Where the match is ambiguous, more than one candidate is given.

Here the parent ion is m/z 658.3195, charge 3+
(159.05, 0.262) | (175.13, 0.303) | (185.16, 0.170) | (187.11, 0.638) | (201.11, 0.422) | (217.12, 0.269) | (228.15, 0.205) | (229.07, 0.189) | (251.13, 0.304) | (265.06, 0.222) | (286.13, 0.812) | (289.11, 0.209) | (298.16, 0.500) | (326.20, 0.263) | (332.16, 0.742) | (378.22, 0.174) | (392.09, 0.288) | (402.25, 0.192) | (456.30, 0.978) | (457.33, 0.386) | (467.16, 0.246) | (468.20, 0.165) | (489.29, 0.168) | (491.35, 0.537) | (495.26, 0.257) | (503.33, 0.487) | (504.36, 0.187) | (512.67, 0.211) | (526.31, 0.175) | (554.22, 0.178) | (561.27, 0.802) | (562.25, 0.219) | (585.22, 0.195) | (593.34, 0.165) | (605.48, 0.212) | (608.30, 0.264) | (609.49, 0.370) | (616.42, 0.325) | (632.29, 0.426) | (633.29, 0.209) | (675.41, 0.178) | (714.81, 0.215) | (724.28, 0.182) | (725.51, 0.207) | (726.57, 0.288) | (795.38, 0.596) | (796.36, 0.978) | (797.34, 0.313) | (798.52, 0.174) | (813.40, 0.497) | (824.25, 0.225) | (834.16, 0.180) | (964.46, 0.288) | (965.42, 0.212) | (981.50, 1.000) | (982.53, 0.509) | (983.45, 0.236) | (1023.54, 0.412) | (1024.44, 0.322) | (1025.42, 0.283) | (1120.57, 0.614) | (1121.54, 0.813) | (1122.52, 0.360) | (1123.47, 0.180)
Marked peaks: 175.13 y1 +R, 456.30 y4 +PIA, 585.22 y5 +E, 813.40 y7 +NN, 981.50 y9 +PA, 491.35 y9^2+, 605.48 y10^2+ +C[+125.0477], 187.11 b2 +GE, 286.13 b3 +V, 228.15 y2-H2O, 159.05 a2, 964.46 y9-NH3 or a8, 457.33 y4 iso1, 982.53 y9 iso1
ID: GEVITTYC[+125.0477]PANNEPIAR
Assignment confidence: 0.99
Runners-up: none found
PTMs: N-ethylmaleimide on C8
Chemical formula: C85H133N23O29S
Precursor mass error: +0.3 ppm
Explained intensity: 30%
Bond coverage: 8 of 16
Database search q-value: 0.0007
Stretches of unproven order: G1-E2, I4-Y7, P9-A10, P14-A16

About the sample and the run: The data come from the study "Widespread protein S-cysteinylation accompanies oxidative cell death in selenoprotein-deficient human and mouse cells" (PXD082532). The study covers Homo sapiens and Mus musculus. Digested with trypsin. Precursors were fragmented using HCD; instrument: Orbitrap Fusion Lumos. Expect fragment mass errors of up to 0.5 m/z.